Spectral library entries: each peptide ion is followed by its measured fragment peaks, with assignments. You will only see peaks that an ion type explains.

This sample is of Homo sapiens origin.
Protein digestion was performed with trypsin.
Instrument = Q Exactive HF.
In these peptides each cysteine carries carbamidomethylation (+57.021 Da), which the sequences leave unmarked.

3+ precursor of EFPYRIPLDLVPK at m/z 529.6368
244.165 = 100 y(2)+
120.081 = 58 imm. F
249.123 = 44 a(2)+
129.102 = 17 y(1)-H2O+
226.154 = 17 y(2)-H2O+
147.112 = 13 y(1)+
675.318 = 12 b(5)-H2O+
655.895 = 12 y(11)++
130.086 = 10 y(1)-NH3+
571.341 = 8 y(5)+
788.404 = 8 b(6)-H2O+
417.223 = 8 internal PYR
439.253 = 6 internal IPLD
259.107 = 6 b(2)-H2O+
343.233 = 5 y(3)+
781.479 = 5 y(7)+
326.170 = 5 internal PLD
456.318 = 5 y(4)+
277.118 = 4 b(2)+
201.123 = 4 internal LD-CO
607.368 = 4 y(10)++
136.075 = 4 imm. Y
437.598 = 3 y(11)+++
338.167 = 3 b(5)-H2O++
229.117 = 1 internal LD
342.200 = 1 internal LDL
Assignment confidence: firm, 99%